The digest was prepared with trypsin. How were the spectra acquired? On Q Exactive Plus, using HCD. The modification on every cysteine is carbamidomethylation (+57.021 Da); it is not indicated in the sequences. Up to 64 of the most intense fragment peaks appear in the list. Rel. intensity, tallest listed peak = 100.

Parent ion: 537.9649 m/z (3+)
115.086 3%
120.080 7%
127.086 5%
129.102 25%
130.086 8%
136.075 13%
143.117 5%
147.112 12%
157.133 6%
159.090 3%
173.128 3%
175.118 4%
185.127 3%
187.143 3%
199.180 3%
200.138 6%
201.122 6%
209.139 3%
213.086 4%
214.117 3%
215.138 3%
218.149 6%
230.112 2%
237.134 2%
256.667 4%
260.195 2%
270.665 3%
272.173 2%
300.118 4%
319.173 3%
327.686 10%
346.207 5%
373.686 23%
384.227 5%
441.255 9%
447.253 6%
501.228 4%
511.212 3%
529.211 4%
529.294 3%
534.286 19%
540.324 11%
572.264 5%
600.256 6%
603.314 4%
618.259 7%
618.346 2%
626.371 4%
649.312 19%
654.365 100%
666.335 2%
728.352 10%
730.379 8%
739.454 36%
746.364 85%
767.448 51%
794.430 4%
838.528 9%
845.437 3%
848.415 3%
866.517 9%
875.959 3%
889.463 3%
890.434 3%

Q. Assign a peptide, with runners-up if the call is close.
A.
1) ARAAAVNIVPN[Deamidated]STGAAK, probability 99%

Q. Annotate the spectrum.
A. y1 +K 147.112 | y2 +A 218.149 | y4 +GA 346.207 | y5 +T 447.253 | y6 +S 534.286 | y7 +N[Deamidated] 649.312 | y8 +P 746.364 | y8++ 373.686 | y9 +V 845.437 | b5 441.255 | b6 +V 540.324 | b6++ 270.665 | b7 +N 654.365 | b7++ 327.686 | b8 +I 767.448 | b8++ 384.227 | b9 +V 866.517 | y1-H2O 129.102 | y1-NH3 130.086 | y2-H2O 200.138 | y2-NH3 201.122 | y8-H2O 728.352 | b7-NH3++ 319.173 | a7 626.371 | a8 739.454 | int(PN[Deamidated]) 213.086 | int(VN) 214.117 | int(TGA) 230.112 | int(PN[Deamidated]S) 300.118

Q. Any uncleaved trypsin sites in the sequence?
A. The count is 1, after R2.

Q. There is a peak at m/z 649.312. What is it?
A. Ion y7 is the peak at m/z 649.312: the last 7 residues (NSTGAAK), charge 1+.